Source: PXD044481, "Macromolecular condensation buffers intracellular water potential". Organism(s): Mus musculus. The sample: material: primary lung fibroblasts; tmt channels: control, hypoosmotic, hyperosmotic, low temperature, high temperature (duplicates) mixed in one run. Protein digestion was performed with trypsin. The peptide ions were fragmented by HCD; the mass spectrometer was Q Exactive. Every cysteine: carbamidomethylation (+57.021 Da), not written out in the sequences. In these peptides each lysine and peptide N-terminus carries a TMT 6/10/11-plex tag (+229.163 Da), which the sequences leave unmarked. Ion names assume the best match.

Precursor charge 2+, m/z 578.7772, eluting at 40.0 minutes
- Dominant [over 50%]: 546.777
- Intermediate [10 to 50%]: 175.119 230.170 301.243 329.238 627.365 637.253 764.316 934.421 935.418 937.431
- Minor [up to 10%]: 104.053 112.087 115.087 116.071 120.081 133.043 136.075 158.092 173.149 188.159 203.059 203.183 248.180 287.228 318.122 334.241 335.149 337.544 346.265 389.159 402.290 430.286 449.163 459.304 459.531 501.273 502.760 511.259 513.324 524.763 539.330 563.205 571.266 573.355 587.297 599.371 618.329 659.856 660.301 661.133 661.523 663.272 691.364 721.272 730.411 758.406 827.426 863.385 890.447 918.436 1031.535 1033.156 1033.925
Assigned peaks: 175.119: y1, 335.149: y2, 329.238: b1, 430.286: b2, 691.364: b4, 158.092: y1-NH3, 318.122: y2-NH3, 449.163: y3-NH3, 563.205: y4-NH3, 663.272: y5-CH4SO, 764.316: y6-CH4SO, 513.324: b3-CH4SO, 627.365: b4-CH4SO, 758.406: b5-CH4SO, 918.436: b6-CH4SO, 301.243: a1, 402.290: a2, 546.777: p-CH4SO++, 104.053: imm. M, 112.087: imm. R-NH3, 133.043: imm. C(cam), 230.170: cleaved tag
Candidates, best first:
1) VTM[+15.9949]NMCR (very high)
Calculated monoisotopic mass: 1155.5402 Da; Precursor error: -0.3 ppm; Matched intensity: 60%; Bonds covered: 5 of 6; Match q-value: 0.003; Source protein: Alpha-2-macroglobulin (A2M, Q7SIH1); Location: 264-270; Organism: Bos taurus; Measured neutral mass: 1155.540 Da; Order not fixed by the main ion series: M3-N4